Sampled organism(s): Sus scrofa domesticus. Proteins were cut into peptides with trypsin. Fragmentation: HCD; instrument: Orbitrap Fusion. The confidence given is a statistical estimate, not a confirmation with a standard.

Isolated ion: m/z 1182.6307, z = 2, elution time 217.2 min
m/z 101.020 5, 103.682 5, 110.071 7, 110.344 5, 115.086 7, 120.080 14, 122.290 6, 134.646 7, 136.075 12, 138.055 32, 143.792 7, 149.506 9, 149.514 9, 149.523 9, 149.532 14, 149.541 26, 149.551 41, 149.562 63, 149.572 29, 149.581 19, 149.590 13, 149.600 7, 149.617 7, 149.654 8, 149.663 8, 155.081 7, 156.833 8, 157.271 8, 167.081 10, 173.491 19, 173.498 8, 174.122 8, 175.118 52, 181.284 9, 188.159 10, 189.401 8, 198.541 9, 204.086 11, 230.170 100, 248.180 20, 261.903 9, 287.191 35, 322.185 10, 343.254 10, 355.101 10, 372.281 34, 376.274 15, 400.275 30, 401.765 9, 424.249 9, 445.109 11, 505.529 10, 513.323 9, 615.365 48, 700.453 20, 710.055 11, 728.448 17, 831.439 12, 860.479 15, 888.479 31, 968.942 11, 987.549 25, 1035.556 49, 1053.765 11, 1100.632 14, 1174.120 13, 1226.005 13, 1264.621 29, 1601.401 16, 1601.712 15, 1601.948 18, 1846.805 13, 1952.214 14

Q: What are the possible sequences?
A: [TMT6plex]-GITNLC[Carbamidomethyl]VIGGDGSLTGANIFR [almost certain]

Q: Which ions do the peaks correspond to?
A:
175.118: y1
322.185: y2
1035.556: y10
1264.621: y13
287.191: b1
400.275: b2
615.365: b4
728.448: b5
888.479: b6
987.549: b7
1100.632: b8
372.281: a2
700.453: a5
860.479: a6
1174.120: parent-NH3++
120.080: immonium F
230.170: whole tag

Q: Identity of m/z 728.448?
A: The peak at m/z 728.448 is assigned to b5, which represents the first 5 residues (GITNL), charge 1+.

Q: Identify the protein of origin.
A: ATP-dependent 6-phosphofructokinase (A0A8D1ILM2), residues 119 to 139; the same sequence is also encoded elsewhere (other genes: 35).

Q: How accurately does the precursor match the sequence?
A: Using the theoretical m/z of 1182.6308, one obtains an error of -0.1 ppm.